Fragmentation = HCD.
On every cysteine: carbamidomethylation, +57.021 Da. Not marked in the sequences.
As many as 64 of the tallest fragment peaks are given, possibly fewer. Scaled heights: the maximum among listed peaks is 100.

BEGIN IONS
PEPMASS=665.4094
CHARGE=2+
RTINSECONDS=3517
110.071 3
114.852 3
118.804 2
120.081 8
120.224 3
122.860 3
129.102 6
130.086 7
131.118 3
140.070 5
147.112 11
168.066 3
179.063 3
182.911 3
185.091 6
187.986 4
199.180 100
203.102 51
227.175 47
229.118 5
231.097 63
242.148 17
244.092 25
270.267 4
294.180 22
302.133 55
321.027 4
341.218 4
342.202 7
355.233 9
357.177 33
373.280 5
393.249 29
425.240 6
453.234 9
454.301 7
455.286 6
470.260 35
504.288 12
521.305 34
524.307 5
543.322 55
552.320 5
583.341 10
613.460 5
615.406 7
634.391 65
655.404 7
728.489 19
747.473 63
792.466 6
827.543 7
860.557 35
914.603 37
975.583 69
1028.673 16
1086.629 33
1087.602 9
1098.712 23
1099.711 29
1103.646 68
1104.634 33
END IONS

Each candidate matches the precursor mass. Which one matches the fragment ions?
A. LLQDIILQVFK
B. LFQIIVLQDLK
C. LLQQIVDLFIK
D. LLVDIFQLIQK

Choice A (LLQDIILQVFK). Ion matches (b and y): 14 for A, 2 for B, 6 for C and 4 for D.

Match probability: 0.99
Labelled peaks: 120.08 [immonium F], 129.10 [y1-18], 130.09 [y1-17], 147.11 [y1], 199.18 [a2], 227.18 [b2], 229.12 [internal DI], 242.15 [internal LQ], 244.09 [internal QD], 294.18 [y2], 341.22 [internal LQV], 342.20 [internal DII], 355.23 [b3], 357.18 [internal LQD], 393.25 [y3], 453.23 [b4-17], 454.30 [internal ILQV], 455.29 [internal DIIL], 470.26 [b4], 521.31 [y4], 543.32 [y9-18^2+], 552.32 [y9^2+], 583.34 [b5], 634.39 [y5], 747.47 [y6], 860.56 [y7], 975.58 [y8], 1103.65 [y9]